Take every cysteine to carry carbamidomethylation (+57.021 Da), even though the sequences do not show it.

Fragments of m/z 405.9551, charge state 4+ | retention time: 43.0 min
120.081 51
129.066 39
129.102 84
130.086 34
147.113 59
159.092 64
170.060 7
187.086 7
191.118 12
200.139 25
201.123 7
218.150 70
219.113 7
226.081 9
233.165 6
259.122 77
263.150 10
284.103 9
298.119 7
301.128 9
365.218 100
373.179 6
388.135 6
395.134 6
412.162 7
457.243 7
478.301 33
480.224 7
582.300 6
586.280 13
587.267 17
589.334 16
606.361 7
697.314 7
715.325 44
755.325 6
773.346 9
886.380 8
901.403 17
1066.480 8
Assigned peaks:
y1	147.113
y2	218.150
y3	365.218
y4	478.301
y5	606.361
b2	129.066
b5	457.243
b6	586.280
b7	715.325
b8	901.403
y1-H2O	129.102
y1-NH3	130.086
y2-H2O	200.139
y2-NH3	201.123
y5-NH3	589.334
b7-H2O	697.314
internal FA-CO	191.118
internal FA	219.113
internal WN	301.128
internal EEE	388.135
imm. F	120.081
imm. W	159.092
What it could be: {"GAAKEEEWNQLFAK": "99%"}
Monoisotopic mass: 1619.7944 Da | Explained intensity: 77% | Bond coverage: 10 of 13 | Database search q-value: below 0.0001 | Taxon: Sordaria macrospora | Order not fixed by the main ion series: G1-A2, A3-E5

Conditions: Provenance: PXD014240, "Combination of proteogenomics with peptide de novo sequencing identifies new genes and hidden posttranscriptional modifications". Sampled organism(s): Sordaria macrospora. Sample conditions: strain: R19027 (wild type); genotype: wild type; genome: PRJNA391581; material: mycelium; time: 7 days; medium: BMM liquid medium; method: trypsin digestion, pH 8. Protease used: trypsin.